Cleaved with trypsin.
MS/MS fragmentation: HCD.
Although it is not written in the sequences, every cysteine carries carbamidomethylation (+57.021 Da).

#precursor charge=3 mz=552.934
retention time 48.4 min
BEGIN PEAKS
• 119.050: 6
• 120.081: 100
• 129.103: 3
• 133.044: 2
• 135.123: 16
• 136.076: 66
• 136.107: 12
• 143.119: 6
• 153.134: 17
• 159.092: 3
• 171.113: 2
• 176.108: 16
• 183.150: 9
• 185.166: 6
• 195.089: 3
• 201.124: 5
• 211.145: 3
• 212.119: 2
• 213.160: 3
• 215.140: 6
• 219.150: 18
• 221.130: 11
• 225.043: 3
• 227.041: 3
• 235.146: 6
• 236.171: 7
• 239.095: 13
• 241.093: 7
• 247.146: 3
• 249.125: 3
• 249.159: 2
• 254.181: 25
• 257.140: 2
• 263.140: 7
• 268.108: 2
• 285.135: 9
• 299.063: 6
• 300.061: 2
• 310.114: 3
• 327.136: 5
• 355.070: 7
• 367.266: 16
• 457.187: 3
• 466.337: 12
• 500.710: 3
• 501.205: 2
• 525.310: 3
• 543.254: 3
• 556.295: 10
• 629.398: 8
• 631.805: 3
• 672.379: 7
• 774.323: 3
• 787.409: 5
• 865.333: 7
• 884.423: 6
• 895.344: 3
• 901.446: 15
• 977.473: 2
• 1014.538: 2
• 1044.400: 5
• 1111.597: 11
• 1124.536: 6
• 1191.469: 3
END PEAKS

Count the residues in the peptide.
13 amino acid residues.

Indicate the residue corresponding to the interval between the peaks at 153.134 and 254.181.
The residue matching the gap of 101.047 is threonine (T), residue mass 101.048.

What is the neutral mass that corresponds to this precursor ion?
That works out to 1655.780 Da: (m/z − 1.00728) × 3.

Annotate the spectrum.
153.134	y1 +K(+6)
254.181	y2 +T
367.266	y3 +L
466.337	y4 +V
629.398	y5 +Y
1124.536	y9
249.125	b2 +FT
865.333	b7
1191.469	b9 +YY
135.123	y1-H2O
136.107	y1-NH3
236.171	y2-H2O
221.130	a2
185.166	int(VL-CO)
195.089	int(HG)
213.160	int(VL)
215.140	int(LT)
235.146	int(YV-CO)
257.140	int(FH-CO)
263.140	int(YV)
285.135	int(FH)
310.114	int(HGD)
327.136	int(YY)
457.187	int(FHGD)
120.081	immonium F
133.044	immonium C(cam)
136.076	immonium Y

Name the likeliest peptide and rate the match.
FTFHGDCYYVLTK(+6), 0.99